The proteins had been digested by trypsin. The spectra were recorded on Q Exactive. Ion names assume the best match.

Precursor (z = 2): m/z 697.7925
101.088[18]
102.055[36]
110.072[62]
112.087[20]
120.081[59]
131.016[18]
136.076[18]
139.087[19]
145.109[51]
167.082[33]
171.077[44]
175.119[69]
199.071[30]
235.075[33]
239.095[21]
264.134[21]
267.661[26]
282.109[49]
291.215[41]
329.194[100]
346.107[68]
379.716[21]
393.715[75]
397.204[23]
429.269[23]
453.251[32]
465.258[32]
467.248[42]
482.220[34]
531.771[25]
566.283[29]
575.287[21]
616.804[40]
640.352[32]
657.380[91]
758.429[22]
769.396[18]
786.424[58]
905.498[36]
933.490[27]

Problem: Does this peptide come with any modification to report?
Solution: Yes, it carries an iTRAQ 4-plex tag on the N-terminus, phosphorylation on S8 and oxidation on M9.

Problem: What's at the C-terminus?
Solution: Residue: methionine (M).

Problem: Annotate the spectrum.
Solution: 429.269 b2 +(+144.10)-QR, 657.380 b4 +ID, 329.194 b4(2+), 786.424 b5 +E, 393.715 b5(2+), 933.490 b6 +F, 467.248 b6(2+), 531.771 b7(2+) +E, 235.075 y2-98, 640.352 b4-17, 769.396 b5-17, 566.283 b8-98(2+), 758.429 a5, 905.498 a6, 102.055 immonium E, 112.087 immonium R-17, 120.081 immonium F, 145.109 intact tag

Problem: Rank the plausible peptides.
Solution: (+144.10)-QRIDEFES(+79.97)M(+15.99) - high, 99%

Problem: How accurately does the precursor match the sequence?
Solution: The mass error is -0.2 ppm, as the calculated m/z is 697.7926.

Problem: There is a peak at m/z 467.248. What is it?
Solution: The m/z 467.248 peak is b6(2+), meaning the first 6 residues (QRIDEF), charge 2+.

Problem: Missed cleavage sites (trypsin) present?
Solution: Yes, 1: after R2.